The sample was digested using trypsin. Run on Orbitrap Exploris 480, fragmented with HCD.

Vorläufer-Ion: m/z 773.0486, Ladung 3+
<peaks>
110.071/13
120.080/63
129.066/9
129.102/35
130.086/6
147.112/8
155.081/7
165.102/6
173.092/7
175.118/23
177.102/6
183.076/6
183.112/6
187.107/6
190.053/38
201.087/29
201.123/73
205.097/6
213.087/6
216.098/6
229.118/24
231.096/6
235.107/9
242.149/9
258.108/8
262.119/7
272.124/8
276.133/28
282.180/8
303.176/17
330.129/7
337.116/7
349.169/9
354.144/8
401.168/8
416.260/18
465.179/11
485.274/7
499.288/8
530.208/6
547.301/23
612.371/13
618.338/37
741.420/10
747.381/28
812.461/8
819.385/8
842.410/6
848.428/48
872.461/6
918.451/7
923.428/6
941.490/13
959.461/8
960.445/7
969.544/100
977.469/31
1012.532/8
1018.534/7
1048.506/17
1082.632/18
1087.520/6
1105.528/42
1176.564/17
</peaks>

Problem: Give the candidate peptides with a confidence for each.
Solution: VSLQALEAEAEAGAETEAMLQR, 99%

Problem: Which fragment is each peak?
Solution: {"y1": 175.118, "y2": 303.176, "y3": 416.260, "y4": 547.301, "y5": 618.338, "y6": 747.381, "y7": 848.428, "y8": 977.469, "y9": 1048.506, "y10": 1105.528, "y11": 1176.564, "b2": 187.107, "b5": 499.288, "b6": 612.371, "b9": 941.490, "b10": 1012.532, "y8-H2O": 959.461, "y8-NH3": 960.445, "y10-H2O": 1087.520, "b3-H2O": 282.180, "int. EAG": 258.108, "int. AEA": 272.124, "int. EAE": 330.129, "int. EAEA": 401.168}

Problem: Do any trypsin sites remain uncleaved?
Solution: Zero.

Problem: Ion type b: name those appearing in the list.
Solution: b2, b5, b6, b9 and b10.

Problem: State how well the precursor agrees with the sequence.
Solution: The theoretical m/z is 773.0495, which gives an error of -1.2 ppm.

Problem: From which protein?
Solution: NHS-like protein 3 (NHSL3, Q9P206), residues 214 to 235.